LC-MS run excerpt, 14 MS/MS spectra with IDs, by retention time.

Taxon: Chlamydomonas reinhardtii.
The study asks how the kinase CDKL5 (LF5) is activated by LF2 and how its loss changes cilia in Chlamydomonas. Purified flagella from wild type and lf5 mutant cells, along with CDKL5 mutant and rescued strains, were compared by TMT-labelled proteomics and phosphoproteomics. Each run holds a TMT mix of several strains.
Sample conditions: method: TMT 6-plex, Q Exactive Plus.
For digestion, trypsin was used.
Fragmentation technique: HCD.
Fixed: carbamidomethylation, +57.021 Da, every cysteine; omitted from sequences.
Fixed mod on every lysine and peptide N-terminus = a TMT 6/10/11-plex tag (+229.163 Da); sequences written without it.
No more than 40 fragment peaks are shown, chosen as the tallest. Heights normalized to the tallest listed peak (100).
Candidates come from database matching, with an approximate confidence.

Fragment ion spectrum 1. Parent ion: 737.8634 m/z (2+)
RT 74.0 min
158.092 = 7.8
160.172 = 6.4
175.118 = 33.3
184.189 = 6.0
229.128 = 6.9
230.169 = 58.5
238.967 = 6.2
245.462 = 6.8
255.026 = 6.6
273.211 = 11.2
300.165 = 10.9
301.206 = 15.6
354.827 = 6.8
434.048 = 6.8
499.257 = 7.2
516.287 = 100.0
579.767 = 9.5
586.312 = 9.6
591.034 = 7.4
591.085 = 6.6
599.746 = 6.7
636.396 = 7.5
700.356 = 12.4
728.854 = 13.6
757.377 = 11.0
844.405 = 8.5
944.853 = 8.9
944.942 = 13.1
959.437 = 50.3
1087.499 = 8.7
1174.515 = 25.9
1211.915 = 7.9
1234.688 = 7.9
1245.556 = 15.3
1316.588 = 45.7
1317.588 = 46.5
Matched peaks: 158.092 is y1-NH3, 175.118 is y1, 229.128 is y2-NH3, 230.169 is intact tag, 273.211 is a1, 300.165 is y3-NH3, 301.206 is b1, 499.257 is y5-NH3, 516.287 is y5, 586.312 is b6, 700.356 is b8, 728.854 is p-H2O^2+, 757.377 is b9, 844.405 is b10, 959.437 is b11, 1087.499 is b12, 1174.515 is y15
Candidate peptides:
#1 AGGGGGGGGSDQAAAR - very high

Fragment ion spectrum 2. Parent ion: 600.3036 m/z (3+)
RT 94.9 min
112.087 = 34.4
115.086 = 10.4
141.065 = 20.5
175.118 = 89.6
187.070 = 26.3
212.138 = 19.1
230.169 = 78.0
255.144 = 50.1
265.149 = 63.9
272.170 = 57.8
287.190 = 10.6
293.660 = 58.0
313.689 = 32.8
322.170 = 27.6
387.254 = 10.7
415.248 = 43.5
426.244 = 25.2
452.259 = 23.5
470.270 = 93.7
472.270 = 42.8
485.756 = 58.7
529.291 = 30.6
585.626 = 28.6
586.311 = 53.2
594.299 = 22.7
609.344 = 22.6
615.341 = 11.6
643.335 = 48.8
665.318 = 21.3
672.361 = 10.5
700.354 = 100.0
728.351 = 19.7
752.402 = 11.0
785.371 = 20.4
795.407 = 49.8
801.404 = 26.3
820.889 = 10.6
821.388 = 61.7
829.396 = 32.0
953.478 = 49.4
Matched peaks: 112.087 is imm(R-NH3), 175.118 is y1, 187.070 is internal GE, 230.169 is intact tag, 255.144 is y2-NH3, 272.170 is y2, 287.190 is b1, 313.689 is y5^2+, 387.254 is a3, 415.248 is b3, 452.259 is y4-H2O, 470.270 is y4, 472.270 is b4, 485.756 is y9^2+, 529.291 is b5, 586.311 is b6, 594.299 is p-H2O^3+, 609.344 is y5-NH3, 615.341 is a7, 643.335 is b7, 665.318 is b14^2+, 672.361 is a8, 700.354 is b8, 728.351 is y16^2+, 795.407 is y7-NH3, 801.404 is a9, 829.396 is b9, 953.478 is y9-NH3
Candidate peptides:
#1 GGAGGGGGEGTGERPTPR - very high

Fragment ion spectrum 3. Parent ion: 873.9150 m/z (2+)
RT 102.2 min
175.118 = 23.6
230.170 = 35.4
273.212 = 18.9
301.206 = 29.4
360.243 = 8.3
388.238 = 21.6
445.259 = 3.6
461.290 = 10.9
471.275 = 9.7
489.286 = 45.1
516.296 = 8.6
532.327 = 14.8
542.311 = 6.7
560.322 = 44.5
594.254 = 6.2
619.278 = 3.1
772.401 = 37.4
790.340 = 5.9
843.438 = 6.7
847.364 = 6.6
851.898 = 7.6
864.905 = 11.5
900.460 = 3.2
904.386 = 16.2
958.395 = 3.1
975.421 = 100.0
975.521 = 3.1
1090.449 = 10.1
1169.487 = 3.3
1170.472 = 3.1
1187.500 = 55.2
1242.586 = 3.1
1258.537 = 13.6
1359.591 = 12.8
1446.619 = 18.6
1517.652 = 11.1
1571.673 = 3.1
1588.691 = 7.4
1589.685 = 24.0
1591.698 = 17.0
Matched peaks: 175.118 is y1, 230.170 is intact tag, 273.212 is a1, 301.206 is b1, 360.243 is a2, 388.238 is b2, 461.290 is a3, 471.275 is b3-H2O, 489.286 is b3, 532.327 is a4, 542.311 is b4-H2O, 560.322 is b4, 594.254 is y15^2+, 619.278 is y7, 772.401 is b6, 790.340 is y10, 843.438 is b7, 847.364 is y11, 864.905 is p-H2O^2+, 900.460 is b8, 904.386 is y12, 958.395 is y13-NH3, 975.421 is y13, 1090.449 is y14, 1169.487 is y15-H2O, 1170.472 is y15-NH3, 1187.500 is y15, 1242.586 is b14, 1258.537 is y16, 1359.591 is y17, 1446.619 is y18
Candidate peptides:
#1 ASTAPDAGGGGGGGGGSER - very high

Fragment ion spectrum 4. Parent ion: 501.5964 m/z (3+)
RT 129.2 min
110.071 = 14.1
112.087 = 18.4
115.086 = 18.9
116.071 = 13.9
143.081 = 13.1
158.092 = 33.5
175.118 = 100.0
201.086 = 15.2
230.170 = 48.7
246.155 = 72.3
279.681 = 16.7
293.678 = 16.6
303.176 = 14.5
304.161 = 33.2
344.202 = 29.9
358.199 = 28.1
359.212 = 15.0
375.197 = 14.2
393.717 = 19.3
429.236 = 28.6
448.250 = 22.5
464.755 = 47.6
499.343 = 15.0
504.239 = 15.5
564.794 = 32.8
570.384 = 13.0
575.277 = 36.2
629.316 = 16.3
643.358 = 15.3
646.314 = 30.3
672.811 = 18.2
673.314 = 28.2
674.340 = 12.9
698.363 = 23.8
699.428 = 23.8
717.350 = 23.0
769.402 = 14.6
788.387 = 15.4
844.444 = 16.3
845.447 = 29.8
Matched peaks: 112.087 is imm(R-NH3), 115.086 is internal AA-CO, 143.081 is internal AA, 158.092 is y1-NH3, 175.118 is y1, 201.086 is internal AE, 230.170 is intact tag, 246.155 is y2, 293.678 is b3^2+, 358.199 is b4^2+, 375.197 is y3, 393.717 is b5^2+, 429.236 is b6^2+, 464.755 is b7^2+, 504.239 is y4, 564.794 is b9^2+, 575.277 is y5, 629.316 is b10^2+, 646.314 is y6, 698.363 is b4-NH3, 717.350 is y7, 769.402 is b5-NH3, 788.387 is y8
Candidate peptides:
#1 RAEEAAAAEEAR - very high

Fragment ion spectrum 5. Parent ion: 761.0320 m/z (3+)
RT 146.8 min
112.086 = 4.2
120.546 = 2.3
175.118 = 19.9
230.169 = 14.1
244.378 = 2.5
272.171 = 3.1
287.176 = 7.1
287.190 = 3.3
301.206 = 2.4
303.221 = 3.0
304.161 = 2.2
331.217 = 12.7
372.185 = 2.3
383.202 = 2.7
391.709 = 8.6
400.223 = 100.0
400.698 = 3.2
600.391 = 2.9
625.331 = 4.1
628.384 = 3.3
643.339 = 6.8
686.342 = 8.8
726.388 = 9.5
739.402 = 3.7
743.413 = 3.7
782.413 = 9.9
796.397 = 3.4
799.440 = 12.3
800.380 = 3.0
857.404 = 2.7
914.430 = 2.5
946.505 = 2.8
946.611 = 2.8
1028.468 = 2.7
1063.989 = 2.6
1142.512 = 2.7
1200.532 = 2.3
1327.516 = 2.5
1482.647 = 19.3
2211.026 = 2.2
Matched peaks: 112.086 is imm(R-NH3), 175.118 is y1, 230.169 is intact tag, 287.176 is y4^2+, 287.190 is b1, 304.161 is y2, 383.202 is internal PER, 391.709 is y6-NH3^2+, 400.223 is y6^2+, 625.331 is internal PERLE, 686.342 is b8, 782.413 is y6-NH3, 799.440 is y6, 800.380 is b10, 857.404 is b11, 914.430 is b12, 1028.468 is b14, 1142.512 is b16, 1482.647 is b20
Candidate peptides:
#1 GGGGGGGGGGGGGGGGGPADPERLER - high

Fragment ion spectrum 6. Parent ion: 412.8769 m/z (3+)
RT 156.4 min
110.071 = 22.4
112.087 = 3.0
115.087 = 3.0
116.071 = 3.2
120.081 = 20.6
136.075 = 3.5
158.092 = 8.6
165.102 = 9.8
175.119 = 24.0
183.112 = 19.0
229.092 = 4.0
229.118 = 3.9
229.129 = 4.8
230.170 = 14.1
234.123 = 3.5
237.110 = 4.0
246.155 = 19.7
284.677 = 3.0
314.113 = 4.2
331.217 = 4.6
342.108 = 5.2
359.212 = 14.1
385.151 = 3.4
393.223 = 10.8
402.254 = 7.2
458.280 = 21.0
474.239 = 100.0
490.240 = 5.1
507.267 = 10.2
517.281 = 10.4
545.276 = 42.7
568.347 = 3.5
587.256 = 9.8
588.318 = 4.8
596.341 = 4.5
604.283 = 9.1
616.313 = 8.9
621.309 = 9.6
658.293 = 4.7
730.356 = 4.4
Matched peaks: 112.087 is imm(R-NH3), 120.081 is imm(F), 158.092 is y1-NH3, 175.119 is y1, 229.092 is internal NN, 229.129 is y2-NH3, 230.170 is intact tag, 246.155 is y2, 331.217 is a1, 359.212 is b1, 393.223 is y3, 474.239 is b2, 490.240 is y4-NH3, 507.267 is y4, 517.281 is a3, 545.276 is b3, 588.318 is a4, 604.283 is y5-NH3, 616.313 is b4, 621.309 is y5, 730.356 is b5
Candidate peptides:
#1 EDAANNFAR - very high

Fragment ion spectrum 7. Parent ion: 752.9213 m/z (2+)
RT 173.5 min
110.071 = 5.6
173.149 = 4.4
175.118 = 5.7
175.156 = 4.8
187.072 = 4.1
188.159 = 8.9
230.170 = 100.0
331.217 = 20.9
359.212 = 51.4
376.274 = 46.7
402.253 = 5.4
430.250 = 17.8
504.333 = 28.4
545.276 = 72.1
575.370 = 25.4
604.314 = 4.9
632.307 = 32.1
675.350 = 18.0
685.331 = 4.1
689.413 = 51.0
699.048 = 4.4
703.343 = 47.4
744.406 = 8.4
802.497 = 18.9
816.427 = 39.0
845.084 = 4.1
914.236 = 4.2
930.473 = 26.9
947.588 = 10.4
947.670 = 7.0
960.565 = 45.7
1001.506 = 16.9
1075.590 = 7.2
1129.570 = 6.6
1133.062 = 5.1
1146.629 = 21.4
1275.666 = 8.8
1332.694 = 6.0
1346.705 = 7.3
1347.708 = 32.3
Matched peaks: 187.072 is internal AD, 230.170 is intact tag, 331.217 is a1, 359.212 is b1, 376.274 is y1, 402.253 is a2, 430.250 is b2, 504.333 is y2, 545.276 is b3, 575.370 is y3, 604.314 is a4, 632.307 is b4, 675.350 is a5, 685.331 is b5-H2O, 689.413 is y4, 703.343 is b5, 744.406 is p-NH3^2+, 802.497 is y5, 816.427 is b6, 930.473 is b7, 960.565 is y7, 1001.506 is b8, 1075.590 is y8, 1129.570 is b9, 1146.629 is y9
Candidate peptides:
#1 EADSAINAQK - very high

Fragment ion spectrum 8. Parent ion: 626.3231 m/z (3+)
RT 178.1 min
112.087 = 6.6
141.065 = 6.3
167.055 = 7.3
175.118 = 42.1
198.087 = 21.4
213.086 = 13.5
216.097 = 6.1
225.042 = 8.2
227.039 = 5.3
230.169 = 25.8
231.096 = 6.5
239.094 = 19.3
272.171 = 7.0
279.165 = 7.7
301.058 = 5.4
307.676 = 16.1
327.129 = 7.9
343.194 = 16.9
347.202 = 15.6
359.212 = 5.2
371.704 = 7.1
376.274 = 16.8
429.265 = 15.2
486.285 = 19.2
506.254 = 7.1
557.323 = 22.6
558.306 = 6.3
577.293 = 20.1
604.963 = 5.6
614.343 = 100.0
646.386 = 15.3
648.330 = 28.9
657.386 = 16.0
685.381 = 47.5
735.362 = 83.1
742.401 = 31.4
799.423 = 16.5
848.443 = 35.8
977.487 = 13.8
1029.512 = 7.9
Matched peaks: 112.087 is imm(R-NH3), 175.118 is y1, 198.087 is internal GGT-H2O, 213.086 is internal TE-H2O, 216.097 is internal GGT, 230.169 is intact tag, 231.096 is internal TE, 347.202 is y3, 429.265 is b3, 486.285 is b4, 557.323 is b5, 577.293 is y5, 614.343 is b6, 648.330 is y6, 657.386 is a7, 685.381 is b7, 735.362 is y7, 742.401 is b8, 799.423 is b9, 848.443 is y8, 977.487 is y9, 1029.512 is b11
Candidate peptides:
#1 AGAGAGAGGTELSATETAR - very high

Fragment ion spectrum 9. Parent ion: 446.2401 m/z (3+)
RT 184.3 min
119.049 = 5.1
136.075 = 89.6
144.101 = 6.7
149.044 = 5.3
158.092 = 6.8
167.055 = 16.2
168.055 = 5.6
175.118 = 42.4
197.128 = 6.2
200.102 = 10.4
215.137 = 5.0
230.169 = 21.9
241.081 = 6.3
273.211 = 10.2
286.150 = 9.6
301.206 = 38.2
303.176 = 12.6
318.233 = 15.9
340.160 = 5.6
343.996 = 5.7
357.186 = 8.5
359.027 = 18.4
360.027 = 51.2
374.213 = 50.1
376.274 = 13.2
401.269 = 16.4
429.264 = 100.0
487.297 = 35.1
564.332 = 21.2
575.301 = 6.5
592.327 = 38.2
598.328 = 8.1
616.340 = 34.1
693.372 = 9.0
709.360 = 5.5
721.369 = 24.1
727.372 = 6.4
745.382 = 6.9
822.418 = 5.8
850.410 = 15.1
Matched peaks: 136.075 is imm(Y), 158.092 is y1-NH3, 175.118 is y1, 200.102 is internal AQ, 230.169 is intact tag, 273.211 is a1, 286.150 is y2-NH3, 301.206 is b1, 303.176 is y2, 357.186 is y3-NH3, 374.213 is y3, 401.269 is a2, 429.264 is b2, 487.297 is y4, 564.332 is a3, 575.301 is b3-NH3, 592.327 is b3, 598.328 is y5-H2O, 616.340 is y5, 693.372 is a4, 721.369 is b4, 727.372 is y6-H2O, 745.382 is y6, 822.418 is a5, 850.410 is b5
Candidate peptides:
#1 AQYEEIAQR - very high

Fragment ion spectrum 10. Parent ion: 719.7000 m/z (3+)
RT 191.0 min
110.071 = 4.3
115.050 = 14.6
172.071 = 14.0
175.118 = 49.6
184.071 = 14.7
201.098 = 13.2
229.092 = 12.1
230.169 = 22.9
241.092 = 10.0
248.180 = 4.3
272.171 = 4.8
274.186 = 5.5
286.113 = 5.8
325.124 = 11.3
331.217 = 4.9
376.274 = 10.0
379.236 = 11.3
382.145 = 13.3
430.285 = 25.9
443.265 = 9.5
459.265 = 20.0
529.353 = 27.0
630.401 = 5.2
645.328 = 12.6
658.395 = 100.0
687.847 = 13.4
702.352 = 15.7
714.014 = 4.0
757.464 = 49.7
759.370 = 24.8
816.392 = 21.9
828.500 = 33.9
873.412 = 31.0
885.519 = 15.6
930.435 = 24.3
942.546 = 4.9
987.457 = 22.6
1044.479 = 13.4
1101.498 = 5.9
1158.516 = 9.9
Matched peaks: 115.050 is internal GG, 172.071 is internal GGG, 175.118 is y1, 229.092 is internal GGGG, 230.169 is intact tag, 274.186 is y2, 331.217 is b1, 430.285 is b2, 459.265 is y4, 529.353 is b3, 630.401 is a4, 645.328 is y6, 658.395 is b4, 702.352 is y7, 714.014 is p-NH3^3+, 757.464 is b5, 759.370 is y8, 816.392 is y9, 828.500 is b6, 873.412 is y10, 885.519 is b7, 930.435 is y11, 942.546 is b8, 987.457 is y12, 1044.479 is y13, 1101.498 is y14, 1158.516 is y15
Candidate peptides:
#1 TVVEVAGGGGGGGGGGGGGENAVR - very high

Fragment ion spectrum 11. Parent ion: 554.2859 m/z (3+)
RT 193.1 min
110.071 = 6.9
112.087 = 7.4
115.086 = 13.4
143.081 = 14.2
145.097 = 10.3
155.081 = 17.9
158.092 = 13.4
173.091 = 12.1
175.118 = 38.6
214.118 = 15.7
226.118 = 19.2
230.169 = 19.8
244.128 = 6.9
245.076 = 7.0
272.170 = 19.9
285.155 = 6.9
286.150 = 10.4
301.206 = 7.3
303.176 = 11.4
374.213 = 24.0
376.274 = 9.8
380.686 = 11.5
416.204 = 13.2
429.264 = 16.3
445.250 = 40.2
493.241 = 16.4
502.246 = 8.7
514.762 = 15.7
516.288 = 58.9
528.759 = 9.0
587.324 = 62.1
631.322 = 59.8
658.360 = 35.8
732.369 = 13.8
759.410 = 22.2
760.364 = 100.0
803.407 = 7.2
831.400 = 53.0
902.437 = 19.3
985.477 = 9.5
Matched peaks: 112.087 is imm(R-NH3), 115.086 is internal AA-CO, 143.081 is internal AA, 145.097 is internal AT-CO, 155.081 is internal AT-H2O, 158.092 is y1-NH3, 173.091 is internal AT, 175.118 is y1, 214.118 is internal AAA, 226.118 is internal AAT-H2O, 230.169 is intact tag, 244.128 is internal AAT, 245.076 is internal DE, 285.155 is internal AAAA, 286.150 is y3-NH3, 301.206 is b1, 303.176 is y3, 374.213 is y4, 429.264 is b2, 445.250 is y5, 587.324 is y7, 631.322 is b4, 658.360 is y8, 732.369 is a5, 759.410 is y9, 760.364 is b5, 803.407 is a6, 831.400 is b6, 902.437 is b7, 985.477 is b8-H2O
Candidate peptides:
#1 AQSDEAATAAAAAAGR - very high

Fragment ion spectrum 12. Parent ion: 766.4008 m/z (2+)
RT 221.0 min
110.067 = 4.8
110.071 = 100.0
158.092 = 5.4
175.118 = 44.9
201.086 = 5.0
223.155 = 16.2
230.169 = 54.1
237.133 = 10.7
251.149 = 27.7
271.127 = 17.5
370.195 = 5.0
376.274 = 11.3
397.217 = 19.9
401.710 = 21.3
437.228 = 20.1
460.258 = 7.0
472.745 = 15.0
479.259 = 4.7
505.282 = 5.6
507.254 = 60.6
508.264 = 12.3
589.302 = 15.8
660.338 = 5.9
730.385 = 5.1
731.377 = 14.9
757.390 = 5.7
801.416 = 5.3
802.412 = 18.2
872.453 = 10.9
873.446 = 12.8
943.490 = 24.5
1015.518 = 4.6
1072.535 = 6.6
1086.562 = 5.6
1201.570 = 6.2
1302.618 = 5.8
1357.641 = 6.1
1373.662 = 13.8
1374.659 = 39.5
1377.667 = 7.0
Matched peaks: 158.092 is y1-NH3, 175.118 is y1, 230.169 is intact tag, 460.258 is b2, 589.302 is b3, 660.338 is b4, 730.385 is y8, 731.377 is b5, 757.390 is p-H2O^2+, 801.416 is y9, 802.412 is b6, 872.453 is y10, 873.446 is b7, 943.490 is y11, 1015.518 is b9, 1072.535 is y12, 1086.562 is b10, 1201.570 is y13
Candidate peptides:
#1 TEEAAAAAAAAAER - very high

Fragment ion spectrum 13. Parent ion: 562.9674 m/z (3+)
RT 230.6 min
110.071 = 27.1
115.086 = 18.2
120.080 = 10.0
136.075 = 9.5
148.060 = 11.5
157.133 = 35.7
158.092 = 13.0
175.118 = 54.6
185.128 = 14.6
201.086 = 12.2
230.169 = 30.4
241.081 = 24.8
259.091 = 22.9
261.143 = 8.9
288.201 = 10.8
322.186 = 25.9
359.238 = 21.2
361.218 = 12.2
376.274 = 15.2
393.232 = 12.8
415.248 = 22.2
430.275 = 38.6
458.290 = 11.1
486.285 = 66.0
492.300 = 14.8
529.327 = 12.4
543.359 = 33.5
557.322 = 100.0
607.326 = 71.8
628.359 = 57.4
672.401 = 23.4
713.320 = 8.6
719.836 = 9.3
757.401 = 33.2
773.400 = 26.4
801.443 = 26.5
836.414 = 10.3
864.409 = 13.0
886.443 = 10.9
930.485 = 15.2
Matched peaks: 157.133 is internal LA-CO, 158.092 is y1-NH3, 175.118 is y1, 185.128 is internal LA, 201.086 is internal AE, 230.169 is intact tag, 241.081 is internal EE-H2O, 259.091 is internal EE, 288.201 is y2, 359.238 is y3, 415.248 is b3, 430.275 is y4, 458.290 is a4, 486.285 is b4, 529.327 is a5, 543.359 is y5, 557.322 is b5, 628.359 is b6, 672.401 is y6, 757.401 is b7, 801.443 is y7, 886.443 is b8, 930.485 is y8
Candidate peptides:
#1 GGAAAAEEEELAALR - very high

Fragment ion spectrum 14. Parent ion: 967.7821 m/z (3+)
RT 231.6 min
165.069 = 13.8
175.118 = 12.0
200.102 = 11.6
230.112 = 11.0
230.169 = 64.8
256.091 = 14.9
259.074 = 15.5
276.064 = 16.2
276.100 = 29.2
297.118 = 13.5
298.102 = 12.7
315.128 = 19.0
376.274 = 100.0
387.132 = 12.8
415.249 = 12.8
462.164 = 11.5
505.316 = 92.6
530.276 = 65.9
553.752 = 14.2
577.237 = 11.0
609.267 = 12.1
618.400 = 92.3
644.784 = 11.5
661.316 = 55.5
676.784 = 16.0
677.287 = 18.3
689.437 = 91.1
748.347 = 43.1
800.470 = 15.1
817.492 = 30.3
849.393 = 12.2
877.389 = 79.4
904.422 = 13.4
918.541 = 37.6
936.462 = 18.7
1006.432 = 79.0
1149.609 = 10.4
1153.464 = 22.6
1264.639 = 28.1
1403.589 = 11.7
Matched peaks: 200.102 is internal QA, 230.112 is internal TQ, 230.169 is intact tag, 276.064 is internal DC, 276.100 is internal M[Oxidation]Q, 315.128 is internal QAD, 376.274 is y1, 415.249 is b2, 462.164 is internal M[Oxidation]QAD, 505.316 is y2, 530.276 is b3, 618.400 is y3, 661.316 is b4, 689.437 is y4, 748.347 is b5, 800.470 is y5-NH3, 817.492 is y5, 849.393 is a6, 877.389 is b6, 918.541 is y6, 1006.432 is b7, 1149.609 is y8, 1153.464 is b8, 1264.639 is y9, 1403.589 is b11-CH4SO
Candidate peptides:
#1 NADMSEEM[Oxidation]QADAVDCATQALEK - very high